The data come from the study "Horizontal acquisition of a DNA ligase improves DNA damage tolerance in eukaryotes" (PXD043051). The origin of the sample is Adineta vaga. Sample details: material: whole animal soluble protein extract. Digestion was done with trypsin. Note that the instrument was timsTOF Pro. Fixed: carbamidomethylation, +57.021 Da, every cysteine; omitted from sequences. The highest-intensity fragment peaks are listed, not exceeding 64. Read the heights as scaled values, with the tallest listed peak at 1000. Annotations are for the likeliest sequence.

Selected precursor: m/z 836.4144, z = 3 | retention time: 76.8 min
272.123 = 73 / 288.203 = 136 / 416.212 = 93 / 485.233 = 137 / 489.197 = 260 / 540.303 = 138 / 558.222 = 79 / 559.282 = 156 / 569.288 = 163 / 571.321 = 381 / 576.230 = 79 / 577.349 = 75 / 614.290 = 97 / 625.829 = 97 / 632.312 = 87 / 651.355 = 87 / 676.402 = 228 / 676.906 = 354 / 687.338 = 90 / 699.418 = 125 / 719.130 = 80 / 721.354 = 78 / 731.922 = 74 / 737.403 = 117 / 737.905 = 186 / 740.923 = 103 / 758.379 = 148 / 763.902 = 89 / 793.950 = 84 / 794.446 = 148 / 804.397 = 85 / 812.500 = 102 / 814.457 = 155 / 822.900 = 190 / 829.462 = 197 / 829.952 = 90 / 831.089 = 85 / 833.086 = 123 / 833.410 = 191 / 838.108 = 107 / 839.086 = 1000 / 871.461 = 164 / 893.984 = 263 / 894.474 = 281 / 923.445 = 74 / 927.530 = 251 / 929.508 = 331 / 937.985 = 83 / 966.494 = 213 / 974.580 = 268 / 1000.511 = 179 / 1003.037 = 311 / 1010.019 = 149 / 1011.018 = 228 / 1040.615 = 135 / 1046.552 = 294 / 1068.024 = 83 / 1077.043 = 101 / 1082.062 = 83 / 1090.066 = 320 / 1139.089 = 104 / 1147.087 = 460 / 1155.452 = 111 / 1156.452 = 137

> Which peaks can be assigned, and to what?
288.203 is y2, 571.321 is y5, 699.418 is y6, 812.500 is y7, 927.530 is y8, 1040.615 is y9, 577.349 is y10^2, 676.402 is y12^2, 740.923 is y13^2, 814.457 is y14^2, 894.474 is y15^2, 937.985 is y16^2, 966.494 is y17^2, 1010.019 is y18^2, 489.197 is b4, 576.230 is b5, 731.922 is y13-18^2, 558.222 is b5-18, 540.303 is int(PTILD), 676.906 is y12^2 isotope

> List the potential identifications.
(-17.03)-QVYDSGSCFEPTILDIKPADLR (confidence 99%)

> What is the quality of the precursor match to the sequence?
Theory gives m/z 836.4089; the error is then +6.5 ppm.

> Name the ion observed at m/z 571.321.
The ion at m/z 571.321 is y5, corresponding to the last 5 residues (PADLR), charge 1+.

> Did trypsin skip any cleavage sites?
None.

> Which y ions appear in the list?
y2, y5, y6, y7, y8, y9, y10, y12, y13, y14, y15, y16, y17 and y18.